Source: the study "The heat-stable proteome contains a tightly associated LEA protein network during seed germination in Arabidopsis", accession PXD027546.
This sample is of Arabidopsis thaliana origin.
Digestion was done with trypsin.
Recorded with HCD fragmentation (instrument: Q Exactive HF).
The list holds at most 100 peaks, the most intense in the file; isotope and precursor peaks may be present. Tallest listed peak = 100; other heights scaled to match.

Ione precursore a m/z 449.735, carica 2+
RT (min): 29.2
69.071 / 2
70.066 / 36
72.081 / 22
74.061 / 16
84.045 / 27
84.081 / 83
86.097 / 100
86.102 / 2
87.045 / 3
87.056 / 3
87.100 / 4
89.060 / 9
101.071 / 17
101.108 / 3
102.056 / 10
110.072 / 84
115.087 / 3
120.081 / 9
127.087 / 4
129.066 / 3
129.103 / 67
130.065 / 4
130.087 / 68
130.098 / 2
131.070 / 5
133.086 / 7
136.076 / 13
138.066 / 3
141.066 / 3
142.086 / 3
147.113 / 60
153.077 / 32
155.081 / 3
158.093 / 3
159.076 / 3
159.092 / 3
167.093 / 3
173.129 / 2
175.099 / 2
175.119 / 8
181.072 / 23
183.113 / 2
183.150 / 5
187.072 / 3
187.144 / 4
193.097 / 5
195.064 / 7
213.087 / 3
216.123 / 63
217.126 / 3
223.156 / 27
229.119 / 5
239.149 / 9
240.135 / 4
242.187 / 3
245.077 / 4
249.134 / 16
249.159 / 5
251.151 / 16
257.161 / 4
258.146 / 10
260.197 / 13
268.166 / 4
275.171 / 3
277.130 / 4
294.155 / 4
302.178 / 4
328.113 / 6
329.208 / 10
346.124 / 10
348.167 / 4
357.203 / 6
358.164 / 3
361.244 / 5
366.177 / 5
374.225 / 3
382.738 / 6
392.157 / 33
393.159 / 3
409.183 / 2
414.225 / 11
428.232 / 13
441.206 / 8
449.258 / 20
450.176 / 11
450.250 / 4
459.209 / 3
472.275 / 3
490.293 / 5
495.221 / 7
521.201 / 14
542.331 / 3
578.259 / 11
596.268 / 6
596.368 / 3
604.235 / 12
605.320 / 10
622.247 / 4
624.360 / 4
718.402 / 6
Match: [Carbamyl]-HIDETLK
Estimated probability: 90%
Elemental formula: C38H63N11O14; Explained intensity: 52%; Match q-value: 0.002
Identified fragments: 86.097: L/I immonium, 110.072: H immonium, 84.081: K-NH3 immonium, 130.087: y1-NH3, 129.103: y1-H2O, 147.113: y1, 153.077: a1, 84.045: E-H2O immonium, 181.072: b1, 74.061: T immonium, 260.197: y2, 605.320: y5, 102.056: E immonium, 346.124: DET internal, 718.402: y6, 328.113: DET-H2O internal, 361.244: y3, 490.293: y4, 294.155: b2, 101.108: K immonium, 472.275: y4-H2O, 242.187: y2-H2O, 459.209: IDET internal, 358.164: IDE internal, 409.183: b3